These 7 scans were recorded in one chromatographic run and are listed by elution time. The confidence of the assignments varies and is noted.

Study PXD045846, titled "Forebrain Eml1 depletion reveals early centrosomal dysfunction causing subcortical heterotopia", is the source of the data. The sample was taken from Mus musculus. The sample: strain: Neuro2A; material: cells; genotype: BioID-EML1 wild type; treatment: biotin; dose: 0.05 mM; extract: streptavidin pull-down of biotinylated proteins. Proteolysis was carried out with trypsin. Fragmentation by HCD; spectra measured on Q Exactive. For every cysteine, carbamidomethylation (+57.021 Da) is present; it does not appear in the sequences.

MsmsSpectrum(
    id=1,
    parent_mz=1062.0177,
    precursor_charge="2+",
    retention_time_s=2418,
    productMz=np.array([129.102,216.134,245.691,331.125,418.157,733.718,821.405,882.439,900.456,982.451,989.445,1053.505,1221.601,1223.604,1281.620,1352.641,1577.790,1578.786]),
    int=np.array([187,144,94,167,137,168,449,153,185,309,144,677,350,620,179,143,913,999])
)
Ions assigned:
* 821.405 = y7
* 1223.604 = y11
* 1352.641 = y12
* 1577.790 = y14
* 331.125 = b3
* 418.157 = b4
* 129.102 = y1-H2O
* 882.439 = b8-H2O
* 1053.505 = parent-NH3²⁺
* 216.134 = int(SK)
* 1578.786 = y14+i
Leading candidate: NSESKPKEPAFSPEEGYVK (0.90)
Formula: C94H143N23O33 | Monoisotopic mass: 2122.0219 Da | Explained intensity: 76%

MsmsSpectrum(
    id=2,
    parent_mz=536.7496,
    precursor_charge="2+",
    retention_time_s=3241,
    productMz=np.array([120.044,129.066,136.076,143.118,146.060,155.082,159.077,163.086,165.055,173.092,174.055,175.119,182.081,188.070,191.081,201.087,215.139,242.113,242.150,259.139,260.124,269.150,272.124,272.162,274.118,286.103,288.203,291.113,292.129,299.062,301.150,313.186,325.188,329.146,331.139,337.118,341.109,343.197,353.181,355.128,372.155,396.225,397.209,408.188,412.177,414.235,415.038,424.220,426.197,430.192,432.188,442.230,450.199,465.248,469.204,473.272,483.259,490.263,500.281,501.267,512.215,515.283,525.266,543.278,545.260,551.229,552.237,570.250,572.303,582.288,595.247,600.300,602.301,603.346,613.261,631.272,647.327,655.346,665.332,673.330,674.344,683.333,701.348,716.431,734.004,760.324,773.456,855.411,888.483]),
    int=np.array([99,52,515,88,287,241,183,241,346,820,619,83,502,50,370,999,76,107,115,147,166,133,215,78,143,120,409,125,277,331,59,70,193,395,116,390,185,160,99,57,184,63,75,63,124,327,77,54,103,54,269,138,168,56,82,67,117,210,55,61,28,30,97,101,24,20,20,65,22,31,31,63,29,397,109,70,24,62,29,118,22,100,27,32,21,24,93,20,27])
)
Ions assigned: no ion series assigned
Leading candidate: unassigned

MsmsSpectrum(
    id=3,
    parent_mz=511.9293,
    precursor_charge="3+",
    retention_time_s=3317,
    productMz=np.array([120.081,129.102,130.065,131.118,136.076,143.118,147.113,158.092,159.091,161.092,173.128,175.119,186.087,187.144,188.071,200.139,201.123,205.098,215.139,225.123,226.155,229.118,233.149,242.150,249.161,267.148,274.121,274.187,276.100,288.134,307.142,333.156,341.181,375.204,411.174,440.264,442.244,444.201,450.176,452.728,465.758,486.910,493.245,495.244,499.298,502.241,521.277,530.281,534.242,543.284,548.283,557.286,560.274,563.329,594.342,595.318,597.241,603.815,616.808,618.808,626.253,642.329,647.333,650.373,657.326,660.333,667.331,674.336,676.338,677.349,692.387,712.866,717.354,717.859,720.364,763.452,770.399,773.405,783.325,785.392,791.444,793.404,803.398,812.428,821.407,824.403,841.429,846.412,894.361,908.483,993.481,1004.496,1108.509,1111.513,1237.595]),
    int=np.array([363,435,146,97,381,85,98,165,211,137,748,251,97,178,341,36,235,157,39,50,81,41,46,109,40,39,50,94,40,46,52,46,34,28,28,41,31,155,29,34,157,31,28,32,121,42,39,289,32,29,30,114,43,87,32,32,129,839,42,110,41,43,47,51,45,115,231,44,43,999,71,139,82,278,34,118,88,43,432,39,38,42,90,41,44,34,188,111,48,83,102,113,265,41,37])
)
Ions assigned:
* 147.113 = y1
* 307.142 = y2
* 444.201 = y3
* 557.286 = y4
* 770.399 = y6
* 841.429 = y7
* 1004.496 = y8
* 616.808 = y10²⁺
* 530.281 = b5
* 129.102 = y1-H2O
* 824.403 = y7-NH3
* 161.092 = a2
* 136.076 = imm. Y
Leading candidate: TSLDLYANVIHCK (0.90)
Formula: C67H108N18O21S | Monoisotopic mass: 1532.7657 Da | Explained intensity: 18%

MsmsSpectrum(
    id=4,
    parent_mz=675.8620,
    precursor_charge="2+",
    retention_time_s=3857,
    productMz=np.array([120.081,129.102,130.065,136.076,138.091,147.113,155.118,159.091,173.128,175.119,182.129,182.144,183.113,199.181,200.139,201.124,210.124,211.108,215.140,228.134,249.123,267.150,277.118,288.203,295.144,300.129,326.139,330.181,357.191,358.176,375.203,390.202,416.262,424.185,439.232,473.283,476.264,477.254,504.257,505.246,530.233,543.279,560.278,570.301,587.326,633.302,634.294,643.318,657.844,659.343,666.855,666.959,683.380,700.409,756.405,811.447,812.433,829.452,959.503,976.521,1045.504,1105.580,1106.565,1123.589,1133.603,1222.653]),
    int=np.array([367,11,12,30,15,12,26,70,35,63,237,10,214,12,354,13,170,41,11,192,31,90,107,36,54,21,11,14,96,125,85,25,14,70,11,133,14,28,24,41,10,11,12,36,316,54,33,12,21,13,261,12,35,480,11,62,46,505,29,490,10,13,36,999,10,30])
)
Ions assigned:
* 175.119 = y1
* 288.203 = y2
* 416.262 = y3
* 473.283 = y4
* 587.326 = y5
* 700.409 = y6
* 829.452 = y7
* 976.521 = y8
* 1123.589 = y9
* 1222.653 = y10
* 228.134 = b2
* 375.203 = b3
* 570.301 = y5-NH3
* 683.380 = y6-NH3
* 811.447 = y7-H2O
* 812.433 = y7-NH3
* 959.503 = y8-NH3
* 1105.580 = y9-H2O
* 1106.565 = y9-NH3
* 210.124 = b2-H2O
* 211.108 = b2-NH3
* 357.191 = b3-H2O
* 358.176 = b3-NH3
* 504.257 = b4-H2O
* 505.246 = b4-NH3
* 633.302 = b5-H2O
* 1045.504 = b9-H2O
* 200.139 = a2
* 666.855 = parent-H2O²⁺
* 249.123 = int(FE-CO)
* 267.150 = int(FF-CO)
* 277.118 = int(FE)
* 295.144 = int(FF)
* 300.129 = int(NGQ)
* 390.202 = int(FEL)
* 424.185 = int(FFE)
* 120.081 = imm. F
Leading candidate: QVFFELNGQLR (0.99)
Formula: C62H95N17O17 | Monoisotopic mass: 1349.7092 Da | Explained intensity: 86%

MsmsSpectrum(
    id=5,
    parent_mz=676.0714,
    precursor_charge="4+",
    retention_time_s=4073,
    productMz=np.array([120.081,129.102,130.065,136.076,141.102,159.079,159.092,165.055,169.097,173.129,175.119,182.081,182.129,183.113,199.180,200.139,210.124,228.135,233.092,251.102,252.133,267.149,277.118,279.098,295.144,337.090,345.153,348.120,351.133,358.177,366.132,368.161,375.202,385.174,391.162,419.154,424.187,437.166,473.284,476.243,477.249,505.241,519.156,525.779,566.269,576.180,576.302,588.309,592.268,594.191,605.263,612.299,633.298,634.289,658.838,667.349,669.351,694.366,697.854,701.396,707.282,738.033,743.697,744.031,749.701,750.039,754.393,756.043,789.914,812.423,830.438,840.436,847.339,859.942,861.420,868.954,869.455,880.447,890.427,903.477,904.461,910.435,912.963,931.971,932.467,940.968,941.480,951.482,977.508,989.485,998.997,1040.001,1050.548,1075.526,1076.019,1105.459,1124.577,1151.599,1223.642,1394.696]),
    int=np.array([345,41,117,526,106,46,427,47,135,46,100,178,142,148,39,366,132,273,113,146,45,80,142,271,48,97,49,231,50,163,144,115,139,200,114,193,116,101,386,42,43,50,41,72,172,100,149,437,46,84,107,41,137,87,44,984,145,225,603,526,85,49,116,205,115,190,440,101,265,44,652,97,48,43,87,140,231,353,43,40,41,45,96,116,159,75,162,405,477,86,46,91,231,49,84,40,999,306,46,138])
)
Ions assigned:
* 175.119 = y1
* 566.269 = y4
* 694.366 = y5
* 880.447 = y6
* 951.482 = y7
* 476.243 = y7²⁺
* 1050.548 = y8
* 525.779 = y8²⁺
* 1151.599 = y9
* 576.302 = y9²⁺
* 669.351 = y10²⁺
* 1394.696 = y11
* 697.854 = y11²⁺
* 754.393 = y12²⁺
* 789.914 = y13²⁺
* 840.436 = y14²⁺
* 868.954 = y15²⁺
* 940.968 = y17²⁺
* 279.098 = b2
* 366.132 = b3
* 437.166 = b4
* 605.263 = b6
* 859.942 = y15-H2O²⁺
* 931.971 = y17-H2O²⁺
* 932.467 = y17-NH3²⁺
* 989.485 = y18-H2O²⁺
* 1040.001 = y19-H2O²⁺
* 1075.526 = y20-H2O²⁺
* 1076.019 = y20-NH3²⁺
* 348.120 = b3-H2O
* 419.154 = b4-H2O
* 251.102 = a2
* 385.174 = int(PATD)
* 136.076 = imm. Y
* 159.092 = imm. W
* 869.455 = y15²⁺+i
Leading candidate: YDSAPATDGSGTALGWTVAWKNNYR (0.99)
Formula: C120H173N33O39 | Monoisotopic mass: 2700.2568 Da | Explained intensity: 41%

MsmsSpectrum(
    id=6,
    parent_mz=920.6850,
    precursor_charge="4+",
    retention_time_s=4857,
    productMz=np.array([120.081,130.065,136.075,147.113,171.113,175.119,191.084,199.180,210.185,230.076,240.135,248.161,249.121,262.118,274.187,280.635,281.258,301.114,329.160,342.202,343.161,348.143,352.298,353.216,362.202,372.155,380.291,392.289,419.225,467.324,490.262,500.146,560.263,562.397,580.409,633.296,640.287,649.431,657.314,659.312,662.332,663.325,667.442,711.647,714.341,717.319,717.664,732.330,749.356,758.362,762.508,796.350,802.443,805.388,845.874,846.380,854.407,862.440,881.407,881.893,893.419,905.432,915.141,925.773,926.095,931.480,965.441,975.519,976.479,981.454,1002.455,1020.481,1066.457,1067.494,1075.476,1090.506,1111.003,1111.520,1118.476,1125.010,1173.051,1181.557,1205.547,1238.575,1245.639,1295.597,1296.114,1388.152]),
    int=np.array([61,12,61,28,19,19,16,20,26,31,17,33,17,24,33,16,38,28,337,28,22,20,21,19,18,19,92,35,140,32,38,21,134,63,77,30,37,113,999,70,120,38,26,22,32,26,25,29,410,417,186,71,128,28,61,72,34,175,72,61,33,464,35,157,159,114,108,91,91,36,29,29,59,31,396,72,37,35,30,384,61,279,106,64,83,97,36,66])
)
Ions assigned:
* 175.119 = y1
* 560.263 = y4
* 280.635 = y4²⁺
* 657.314 = y5
* 329.160 = y5²⁺
* 758.362 = y6
* 905.432 = y7
* 976.479 = y8
* 1090.506 = y9
* 1205.547 = y10
* 893.419 = y24³⁺
* 1002.455 = b9
* 796.350 = b14²⁺
* 845.874 = b15²⁺
* 881.407 = b16²⁺
* 1075.476 = b20²⁺
* 717.319 = b20³⁺
* 1125.010 = b21²⁺
* 1181.557 = b22²⁺
* 1295.597 = b24²⁺
* 1388.152 = b26²⁺
* 925.773 = b26³⁺
* 640.287 = y5-NH3
* 348.143 = b3-H2O
* 965.441 = b18-H2O²⁺
* 1066.457 = b20-H2O²⁺
* 1173.051 = b22-NH3²⁺
* 191.084 = a2
* 171.113 = int(VA)
* 230.076 = int(DN)
* 301.114 = int(DNA)
* 342.202 = int(LLD)
* 343.161 = int(LDN)
* 120.081 = imm. F
* 136.075 = imm. Y
* 846.380 = b15²⁺+i
Leading candidate: MSFASNLNHYGMTHVASVSDVLLDNAFTPPCQR (0.90)
Formula: C159H243N45O50S3 | Monoisotopic mass: 3678.7018 Da | Explained intensity: 61%

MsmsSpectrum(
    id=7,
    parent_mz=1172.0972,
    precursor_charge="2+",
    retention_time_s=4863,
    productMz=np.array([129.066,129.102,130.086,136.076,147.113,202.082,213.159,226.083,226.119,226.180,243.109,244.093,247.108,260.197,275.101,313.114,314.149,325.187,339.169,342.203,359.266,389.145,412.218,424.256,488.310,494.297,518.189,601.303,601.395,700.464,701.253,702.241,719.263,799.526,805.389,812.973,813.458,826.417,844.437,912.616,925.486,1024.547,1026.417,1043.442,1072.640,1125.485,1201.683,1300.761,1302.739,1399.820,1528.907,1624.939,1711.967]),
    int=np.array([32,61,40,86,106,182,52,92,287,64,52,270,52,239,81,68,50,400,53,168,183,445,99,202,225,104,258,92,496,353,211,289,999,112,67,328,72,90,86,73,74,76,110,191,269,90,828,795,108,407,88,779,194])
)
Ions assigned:
* 147.113 = y1
* 260.197 = y2
* 359.266 = y3
* 488.310 = y4
* 601.395 = y5
* 700.464 = y6
* 799.526 = y7
* 912.616 = y8
* 1072.640 = y9
* 1201.683 = y10
* 1300.761 = y11
* 1399.820 = y12
* 1624.939 = y14
* 812.973 = y14²⁺
* 1711.967 = y15
* 275.101 = b2
* 389.145 = b3
* 518.189 = b4
* 719.263 = b6
* 1043.442 = b9
* 129.102 = y1-H2O
* 130.086 = y1-NH3
* 701.253 = b6-H2O
* 702.241 = b6-NH3
* 1026.417 = b9-NH3
* 1125.485 = b10-NH3
* 247.108 = a2
* 202.082 = int(NS)
* 213.159 = int(LV)
* 226.083 = int(NE-H2O)
* 226.119 = int(PQ)
* 244.093 = int(NE)
* 325.187 = int(PQV)
* 342.203 = int(VLE)
* 412.218 = int(SPQV)
* 424.256 = int(PQVV)
* 136.076 = imm. Y
Leading candidate: (-17.03)-QYNENSPQVVECLVVLEVLK (0.99)
Formula: C104H167N25O34S | Monoisotopic mass: 2342.1828 Da | Explained intensity: 90%